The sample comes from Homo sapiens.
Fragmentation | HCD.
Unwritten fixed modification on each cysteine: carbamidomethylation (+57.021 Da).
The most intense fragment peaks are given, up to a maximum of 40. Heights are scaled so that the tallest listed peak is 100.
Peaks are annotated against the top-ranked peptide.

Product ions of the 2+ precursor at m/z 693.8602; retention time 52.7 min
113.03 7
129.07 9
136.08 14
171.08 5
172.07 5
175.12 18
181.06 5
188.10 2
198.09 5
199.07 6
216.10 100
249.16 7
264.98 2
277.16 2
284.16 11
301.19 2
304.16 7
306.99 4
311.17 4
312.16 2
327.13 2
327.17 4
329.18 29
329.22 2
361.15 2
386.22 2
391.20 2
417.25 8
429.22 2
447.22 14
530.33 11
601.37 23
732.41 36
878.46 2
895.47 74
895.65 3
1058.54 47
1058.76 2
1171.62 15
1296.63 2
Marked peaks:
ion	m/z
y1+	175.12
y2+	304.16
y3+	417.25
y4+	530.33
y5+	601.37
y5++	301.19
y6+	732.41
y7+	895.47
y8+	1058.54
y9+	1171.62
b2+	216.10
b3+	329.18
b2-H2O+	198.09
b2-NH3+	199.07
b3-H2O+	311.17
b3-NH3+	312.16
a2+	188.10
internal LY-CO	249.16
internal LY	277.16
internal YY	327.13
internal NLY	391.20
imm Y	136.08
Likeliest peptide: TNLYYMALIER, probability 99%
Modifications: none
Molecular formula: C63H99N15O18S
Theoretical neutral mass: 1385.7013 Da
Error: +3.3 ppm
Bond coverage: 9 of 10
Species: Homo sapiens
Observed mass: 1385.706 Da